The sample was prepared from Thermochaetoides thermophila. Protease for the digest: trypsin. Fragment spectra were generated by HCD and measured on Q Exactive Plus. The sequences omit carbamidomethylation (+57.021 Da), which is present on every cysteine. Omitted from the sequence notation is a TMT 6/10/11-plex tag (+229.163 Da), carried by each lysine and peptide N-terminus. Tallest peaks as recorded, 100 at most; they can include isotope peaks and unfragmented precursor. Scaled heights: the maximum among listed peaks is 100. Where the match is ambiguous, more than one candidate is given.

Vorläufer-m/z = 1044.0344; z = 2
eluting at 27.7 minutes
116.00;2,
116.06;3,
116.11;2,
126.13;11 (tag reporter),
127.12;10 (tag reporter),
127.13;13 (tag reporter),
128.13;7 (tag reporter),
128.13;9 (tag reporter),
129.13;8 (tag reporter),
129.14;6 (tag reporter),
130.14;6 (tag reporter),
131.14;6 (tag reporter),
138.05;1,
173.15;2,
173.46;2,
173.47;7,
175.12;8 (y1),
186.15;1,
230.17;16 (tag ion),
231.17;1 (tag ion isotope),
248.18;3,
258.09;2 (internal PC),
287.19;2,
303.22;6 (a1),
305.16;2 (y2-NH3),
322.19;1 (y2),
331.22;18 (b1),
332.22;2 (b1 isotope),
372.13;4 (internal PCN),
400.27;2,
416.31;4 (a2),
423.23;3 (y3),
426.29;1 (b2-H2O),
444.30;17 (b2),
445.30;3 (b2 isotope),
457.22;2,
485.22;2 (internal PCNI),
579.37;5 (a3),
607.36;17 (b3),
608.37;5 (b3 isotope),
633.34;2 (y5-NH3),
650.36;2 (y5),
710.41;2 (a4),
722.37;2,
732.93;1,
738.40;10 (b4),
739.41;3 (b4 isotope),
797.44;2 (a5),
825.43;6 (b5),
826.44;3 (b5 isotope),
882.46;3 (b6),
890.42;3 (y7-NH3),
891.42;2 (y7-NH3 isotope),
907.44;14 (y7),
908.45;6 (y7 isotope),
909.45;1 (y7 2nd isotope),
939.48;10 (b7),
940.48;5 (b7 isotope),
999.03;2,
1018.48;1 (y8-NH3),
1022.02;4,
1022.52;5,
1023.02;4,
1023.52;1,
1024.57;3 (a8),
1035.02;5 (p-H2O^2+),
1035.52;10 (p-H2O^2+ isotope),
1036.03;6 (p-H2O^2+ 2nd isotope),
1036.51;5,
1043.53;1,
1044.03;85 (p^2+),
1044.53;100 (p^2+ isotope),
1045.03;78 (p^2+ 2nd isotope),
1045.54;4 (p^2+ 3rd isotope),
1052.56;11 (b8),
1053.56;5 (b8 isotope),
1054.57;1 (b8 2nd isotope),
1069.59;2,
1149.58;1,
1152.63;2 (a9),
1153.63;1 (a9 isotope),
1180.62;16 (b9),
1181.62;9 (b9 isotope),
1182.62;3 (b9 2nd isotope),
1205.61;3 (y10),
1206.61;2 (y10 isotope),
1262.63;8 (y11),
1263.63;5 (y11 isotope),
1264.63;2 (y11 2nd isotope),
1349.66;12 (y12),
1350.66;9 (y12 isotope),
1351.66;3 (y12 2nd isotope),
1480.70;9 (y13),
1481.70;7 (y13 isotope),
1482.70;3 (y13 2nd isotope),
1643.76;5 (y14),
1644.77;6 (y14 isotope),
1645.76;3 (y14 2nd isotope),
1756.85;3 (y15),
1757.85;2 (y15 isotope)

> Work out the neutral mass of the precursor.
By the relation M = (m/z − 1.00728) × 2, M is 2086.054 Da.

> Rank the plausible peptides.
TLYMSGGIQPCNITFR (very strong, 99%)

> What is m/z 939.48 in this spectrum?
m/z 939.48, ion b7, the first 7 residues (TLYMSGG), charge 1+.

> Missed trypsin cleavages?
Zero missed sites.